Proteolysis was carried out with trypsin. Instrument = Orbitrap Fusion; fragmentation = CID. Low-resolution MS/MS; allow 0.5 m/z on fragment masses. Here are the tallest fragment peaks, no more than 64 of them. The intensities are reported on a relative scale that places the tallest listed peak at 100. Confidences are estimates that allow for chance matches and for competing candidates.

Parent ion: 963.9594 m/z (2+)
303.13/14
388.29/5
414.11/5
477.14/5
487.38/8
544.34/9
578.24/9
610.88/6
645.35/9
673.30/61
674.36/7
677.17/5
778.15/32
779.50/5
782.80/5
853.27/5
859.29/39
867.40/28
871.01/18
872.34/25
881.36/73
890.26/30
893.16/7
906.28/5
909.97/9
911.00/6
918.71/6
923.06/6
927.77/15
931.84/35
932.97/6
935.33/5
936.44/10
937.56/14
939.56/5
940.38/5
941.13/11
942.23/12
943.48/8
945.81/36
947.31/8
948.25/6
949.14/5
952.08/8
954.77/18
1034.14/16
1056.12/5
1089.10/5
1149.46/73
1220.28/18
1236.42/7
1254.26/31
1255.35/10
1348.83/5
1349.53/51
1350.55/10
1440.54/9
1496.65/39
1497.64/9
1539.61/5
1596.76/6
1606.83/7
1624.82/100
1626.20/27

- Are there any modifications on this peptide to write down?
  Yes: a TMT 6/10/11-plex tag on the N-terminus.

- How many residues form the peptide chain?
  Residue count: 15.

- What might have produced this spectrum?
  (+229.16)-GTVGEPTYDAEFQHF (confidence 99%)

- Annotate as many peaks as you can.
  1624.82	b13
881.36	b14++
1149.46	b9
673.30	b5
1349.53	b11
1496.65	b12
778.15	y6
1254.26	y10
1220.28	b10
954.77	p-H2O++
303.13	y2
1350.55	b11 M+1
1255.35	y10 M+1
1497.64	b12 M+1
578.24	y4
544.34	b4
645.35	a5
1440.54	y12
487.38	b3
674.36	b5 M+1
1236.42	y10-H2O
1606.83	b13-H2O
893.16	y7
1596.76	a13
414.11	y3-NH3
388.29	b2
853.27	b7-H2O
1539.61	y13